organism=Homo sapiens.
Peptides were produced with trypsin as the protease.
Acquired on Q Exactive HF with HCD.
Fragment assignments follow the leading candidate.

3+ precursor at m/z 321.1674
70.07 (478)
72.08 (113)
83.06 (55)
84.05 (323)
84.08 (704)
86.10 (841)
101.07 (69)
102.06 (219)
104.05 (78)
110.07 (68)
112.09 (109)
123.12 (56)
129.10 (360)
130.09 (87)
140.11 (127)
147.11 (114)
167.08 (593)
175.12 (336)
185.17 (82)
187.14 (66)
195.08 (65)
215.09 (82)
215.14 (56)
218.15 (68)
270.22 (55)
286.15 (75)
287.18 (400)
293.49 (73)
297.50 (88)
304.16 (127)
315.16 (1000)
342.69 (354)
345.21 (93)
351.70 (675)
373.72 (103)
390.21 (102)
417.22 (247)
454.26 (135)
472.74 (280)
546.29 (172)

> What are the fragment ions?
315.16 (prec-H2O^3), 86.10 (L/I immonium), 351.70 (y5^2), 287.18 (y4^2), 342.69 (y5-H2O^2), 175.12 (y1), 84.05 (E-H2O immonium), 102.06 (E immonium), 304.16 (y2), 112.09 (R-NH3 immonium), 104.05 (M immonium), 286.15 (y2-H2O), 101.07 (a1)

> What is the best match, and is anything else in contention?
  QMERLER (prob. 98%)